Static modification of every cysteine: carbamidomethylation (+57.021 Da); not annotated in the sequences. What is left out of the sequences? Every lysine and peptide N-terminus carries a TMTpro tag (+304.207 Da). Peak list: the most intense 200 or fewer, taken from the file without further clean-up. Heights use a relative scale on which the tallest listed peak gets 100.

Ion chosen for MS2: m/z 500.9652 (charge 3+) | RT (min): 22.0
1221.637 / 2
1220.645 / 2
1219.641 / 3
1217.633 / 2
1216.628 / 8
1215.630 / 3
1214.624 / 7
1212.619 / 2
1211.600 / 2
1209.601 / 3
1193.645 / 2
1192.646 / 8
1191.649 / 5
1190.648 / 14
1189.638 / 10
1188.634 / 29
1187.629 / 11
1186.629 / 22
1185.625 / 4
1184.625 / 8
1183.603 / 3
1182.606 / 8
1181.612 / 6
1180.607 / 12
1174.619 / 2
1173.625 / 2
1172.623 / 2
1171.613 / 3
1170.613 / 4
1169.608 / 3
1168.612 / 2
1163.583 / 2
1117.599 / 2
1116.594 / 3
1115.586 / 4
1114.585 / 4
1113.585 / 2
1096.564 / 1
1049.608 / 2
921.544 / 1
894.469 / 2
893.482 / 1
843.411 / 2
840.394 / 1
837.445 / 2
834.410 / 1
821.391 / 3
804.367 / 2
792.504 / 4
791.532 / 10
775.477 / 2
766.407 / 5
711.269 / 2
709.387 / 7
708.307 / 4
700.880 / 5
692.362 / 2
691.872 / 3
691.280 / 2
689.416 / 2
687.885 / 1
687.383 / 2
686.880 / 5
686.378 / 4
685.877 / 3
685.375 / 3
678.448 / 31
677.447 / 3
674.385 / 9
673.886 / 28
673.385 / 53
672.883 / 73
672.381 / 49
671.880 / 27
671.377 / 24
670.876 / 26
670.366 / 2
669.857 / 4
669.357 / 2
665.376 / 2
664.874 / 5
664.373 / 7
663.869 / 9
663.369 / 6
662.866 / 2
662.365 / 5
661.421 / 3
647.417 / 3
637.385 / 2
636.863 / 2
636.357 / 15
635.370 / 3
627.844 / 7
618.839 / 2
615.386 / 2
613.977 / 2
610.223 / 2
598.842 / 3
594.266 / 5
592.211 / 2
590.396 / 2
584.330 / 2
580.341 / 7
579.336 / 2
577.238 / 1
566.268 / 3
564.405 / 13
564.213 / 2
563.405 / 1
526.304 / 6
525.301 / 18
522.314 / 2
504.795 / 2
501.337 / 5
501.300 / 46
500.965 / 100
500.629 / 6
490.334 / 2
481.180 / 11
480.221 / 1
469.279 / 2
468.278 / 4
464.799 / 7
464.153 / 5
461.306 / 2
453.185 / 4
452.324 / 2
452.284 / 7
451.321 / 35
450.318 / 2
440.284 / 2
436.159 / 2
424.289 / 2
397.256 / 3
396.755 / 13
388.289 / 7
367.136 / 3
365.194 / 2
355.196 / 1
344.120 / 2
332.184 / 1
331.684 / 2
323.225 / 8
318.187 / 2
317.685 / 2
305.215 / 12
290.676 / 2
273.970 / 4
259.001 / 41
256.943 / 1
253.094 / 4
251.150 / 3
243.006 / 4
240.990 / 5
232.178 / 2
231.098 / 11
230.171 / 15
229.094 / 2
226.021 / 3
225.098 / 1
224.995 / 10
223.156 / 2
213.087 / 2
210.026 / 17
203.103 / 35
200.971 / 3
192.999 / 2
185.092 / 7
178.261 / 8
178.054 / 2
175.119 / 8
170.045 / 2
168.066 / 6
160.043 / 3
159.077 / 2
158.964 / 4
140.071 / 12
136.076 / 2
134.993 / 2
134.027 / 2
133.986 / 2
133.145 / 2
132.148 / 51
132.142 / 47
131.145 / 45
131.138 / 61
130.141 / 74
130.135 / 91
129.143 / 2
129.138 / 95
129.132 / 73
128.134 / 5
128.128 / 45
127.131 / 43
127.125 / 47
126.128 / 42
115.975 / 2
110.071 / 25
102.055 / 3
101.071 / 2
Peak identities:
| m/z | ion |
|---|---|
| 175.119 | y(1) +R |
| 792.504 | y(5) |
| 396.755 | y(5)++ |
| 921.544 | y(6) +E |
| 1049.608 | y(7) +Q |
| 525.301 | y(7)++ |
| 452.284 | b(1) +F |
| 580.341 | b(2) +Q |
| 709.387 | b(3) +E |
| 766.407 | b(4) +G |
| 837.445 | b(5) +A |
| 894.469 | b(6) +G |
| 590.396 | y(2)-NH3 |
| 647.417 | y(3)-NH3 |
| 775.477 | y(5)-NH3 |
| 692.362 | b(3)-NH3 |
| 424.289 | a(1) |
| 500.965 | precursor+++ |
| 101.071 | imm. Q |
| 102.055 | imm. E |
| 305.215 | intact tag |
| 126.128 | reporter |
| 127.125 | reporter |
| 127.131 | reporter |
| 128.128 | reporter |
| 128.134 | reporter |
| 129.132 | reporter |
| 129.138 | reporter |
| 129.143 | reporter |
| 130.135 | reporter |
| 130.141 | reporter |
| 131.138 | reporter |
| 131.145 | reporter |
| 132.142 | reporter |
| 132.148 | reporter |
| 133.145 | reporter |
| 397.256 | y(5)++ iso1 |
| 501.300 | precursor+++ iso1 |
Leading candidate: FQEGAGKR
Confidence in the match: 0.90
PTMs: only the fixed ones; Molecular formula: C54[13C]14H111N15[15N]4O18; Theoretical neutral mass: 1499.8706 Da; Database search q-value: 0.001; Protein: Peroxisomal carnitine O-octanoyltransferase (Crot, Q9DC50); Stretches of unproven order: none

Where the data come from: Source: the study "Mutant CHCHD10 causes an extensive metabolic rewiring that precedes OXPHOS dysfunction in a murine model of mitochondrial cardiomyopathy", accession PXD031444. This one is from Mus musculus. Protease: trypsin. The instrument in this experiment was Orbitrap Fusion Lumos; ions were fragmented by HCD.